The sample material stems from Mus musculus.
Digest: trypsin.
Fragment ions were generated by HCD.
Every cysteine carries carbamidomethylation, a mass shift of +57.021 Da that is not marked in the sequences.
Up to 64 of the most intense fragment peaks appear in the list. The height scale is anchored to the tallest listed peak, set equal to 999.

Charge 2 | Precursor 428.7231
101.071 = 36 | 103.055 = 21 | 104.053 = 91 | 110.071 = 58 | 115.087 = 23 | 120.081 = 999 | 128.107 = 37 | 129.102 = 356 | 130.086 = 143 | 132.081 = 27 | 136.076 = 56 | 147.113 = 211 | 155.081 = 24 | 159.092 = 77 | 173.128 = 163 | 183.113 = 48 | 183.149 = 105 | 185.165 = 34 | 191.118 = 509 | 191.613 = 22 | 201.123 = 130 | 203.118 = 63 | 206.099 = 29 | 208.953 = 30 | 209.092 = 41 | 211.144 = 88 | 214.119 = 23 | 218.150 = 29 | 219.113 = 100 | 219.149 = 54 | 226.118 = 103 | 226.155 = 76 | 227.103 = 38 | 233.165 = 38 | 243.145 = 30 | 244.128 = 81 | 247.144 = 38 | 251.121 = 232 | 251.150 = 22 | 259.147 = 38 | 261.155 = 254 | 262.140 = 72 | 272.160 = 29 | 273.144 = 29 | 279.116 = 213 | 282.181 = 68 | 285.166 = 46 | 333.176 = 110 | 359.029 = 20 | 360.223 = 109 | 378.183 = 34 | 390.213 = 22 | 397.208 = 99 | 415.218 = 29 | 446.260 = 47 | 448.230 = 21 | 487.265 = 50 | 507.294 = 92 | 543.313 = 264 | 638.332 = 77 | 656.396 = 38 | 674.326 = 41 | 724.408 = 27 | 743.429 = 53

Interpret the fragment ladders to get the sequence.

The precursor at m/z 428.7231, charge 2+, has a neutral mass of 855.432 Da.

Stepping through the y ions from the C-terminus, beginning from water plus a proton (19.018):
y1 147.113: +128.095 = K
y2 261.155: +114.042 = N
y3 360.223: +99.068 = V
y4 507.294: +147.071 = F
y5 638.332: +131.038 = M
Between the last y ion and the whole peptide (MH+): 218.11 = tentatively A + F, order unknown

From these steps alone: <218.11>MFVNK.

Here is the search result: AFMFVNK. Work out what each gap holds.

AF accounts for the 218.11 gap (calc. 218.106).
Whole peptide: calculated 855.431 Da, measured 855.432.

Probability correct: 99%
Annotated peaks: 147.113 y1; 261.155 y2; 360.223 y3; 507.294 y4; 638.332 y5; 219.113 b2; 129.102 y1-H2O; 130.086 y1-NH3; 243.145 y2-H2O; 244.128 y2-NH3; 191.118 a2; 214.119 internal VN; 219.149 internal FV-CO; 247.144 internal FV; 251.121 internal FM-CO; 279.116 internal FM; 378.183 internal MFV; 104.053 M immonium; 120.081 F immonium